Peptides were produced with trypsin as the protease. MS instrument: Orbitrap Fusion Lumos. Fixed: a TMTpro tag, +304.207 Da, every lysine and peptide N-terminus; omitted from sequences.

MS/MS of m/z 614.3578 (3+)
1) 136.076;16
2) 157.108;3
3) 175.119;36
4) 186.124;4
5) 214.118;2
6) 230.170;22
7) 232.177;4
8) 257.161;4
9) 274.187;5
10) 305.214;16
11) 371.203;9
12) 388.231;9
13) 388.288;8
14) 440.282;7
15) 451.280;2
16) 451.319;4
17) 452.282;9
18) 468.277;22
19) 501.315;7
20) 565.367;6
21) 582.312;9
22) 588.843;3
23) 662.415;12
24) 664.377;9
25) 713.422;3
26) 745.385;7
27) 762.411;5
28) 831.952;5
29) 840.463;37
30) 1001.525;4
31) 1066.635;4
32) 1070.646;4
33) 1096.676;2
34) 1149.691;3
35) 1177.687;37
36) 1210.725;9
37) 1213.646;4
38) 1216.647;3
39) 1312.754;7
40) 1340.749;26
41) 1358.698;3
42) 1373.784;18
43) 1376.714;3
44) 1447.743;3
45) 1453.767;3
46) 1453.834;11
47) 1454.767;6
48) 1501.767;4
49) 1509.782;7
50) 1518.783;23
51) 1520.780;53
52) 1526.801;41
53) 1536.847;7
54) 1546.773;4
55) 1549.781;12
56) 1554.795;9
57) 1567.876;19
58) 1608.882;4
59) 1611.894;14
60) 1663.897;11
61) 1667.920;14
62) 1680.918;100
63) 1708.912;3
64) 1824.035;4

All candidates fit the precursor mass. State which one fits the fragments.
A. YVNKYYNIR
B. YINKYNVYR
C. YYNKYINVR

Choose C, YYNKYINVR.

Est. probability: 99%
Identified fragments: {"175.119": "y1", "274.187": "y2", "388.231": "y3", "501.315": "y4", "664.377": "y5", "1096.676": "y6", "1210.725": "y7", "1373.784": "y8", "468.277": "b1", "745.385": "b3", "1177.687": "b4", "1340.749": "b5", "1453.834": "b6", "1567.876": "b7", "157.108": "y1-H2O", "257.161": "y2-NH3", "371.203": "y3-NH3", "440.282": "a1", "1149.691": "a4", "1312.754": "a5", "136.076": "imm Y", "305.214": "cleaved tag"}